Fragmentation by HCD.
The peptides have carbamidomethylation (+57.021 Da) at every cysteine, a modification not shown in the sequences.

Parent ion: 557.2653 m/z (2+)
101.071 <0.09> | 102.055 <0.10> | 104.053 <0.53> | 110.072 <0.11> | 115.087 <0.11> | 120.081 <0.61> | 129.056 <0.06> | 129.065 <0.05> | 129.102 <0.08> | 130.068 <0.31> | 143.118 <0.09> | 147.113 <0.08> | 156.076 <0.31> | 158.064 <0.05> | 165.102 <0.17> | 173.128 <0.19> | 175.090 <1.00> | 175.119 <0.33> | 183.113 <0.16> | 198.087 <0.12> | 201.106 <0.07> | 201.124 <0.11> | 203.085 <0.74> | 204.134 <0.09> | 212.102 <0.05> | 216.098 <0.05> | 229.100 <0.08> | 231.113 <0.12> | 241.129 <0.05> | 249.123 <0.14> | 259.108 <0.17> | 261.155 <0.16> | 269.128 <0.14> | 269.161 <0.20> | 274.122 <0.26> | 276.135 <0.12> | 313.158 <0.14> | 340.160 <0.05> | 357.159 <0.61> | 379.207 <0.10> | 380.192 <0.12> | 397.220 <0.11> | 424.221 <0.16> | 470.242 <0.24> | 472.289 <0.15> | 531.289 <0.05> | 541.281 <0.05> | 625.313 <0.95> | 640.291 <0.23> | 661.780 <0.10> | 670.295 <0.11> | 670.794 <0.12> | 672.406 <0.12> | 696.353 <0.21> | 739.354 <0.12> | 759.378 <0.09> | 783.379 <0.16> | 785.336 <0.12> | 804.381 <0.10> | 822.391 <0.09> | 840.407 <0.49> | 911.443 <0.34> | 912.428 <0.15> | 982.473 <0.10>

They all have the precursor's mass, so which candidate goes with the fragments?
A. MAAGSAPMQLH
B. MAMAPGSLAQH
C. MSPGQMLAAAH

A, that is, MAAGSAPMQLH.

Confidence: 0.99
Peaks accounted for:
Q immonium: 101.07
M immonium: 104.05
H immonium: 110.07
int(AG): 129.07
y1: 156.08
a2: 175.09
int(AGS-H2O): 198.09
int(PM-CO): 201.11
b2: 203.09
int(AGS): 216.10
int(PM): 229.10
y2: 269.16
b3: 274.12
y5 2+: 313.16
y6-NH3 2+: 340.16
int(PMQ): 357.16
y3-H2O: 379.21
y3-NH3: 380.19
y3: 397.22
int(PMQL): 470.24
y5: 625.31
y6: 696.35
y7: 783.38
y8-H2O: 822.39
y8: 840.41
y9: 911.44
y10: 982.47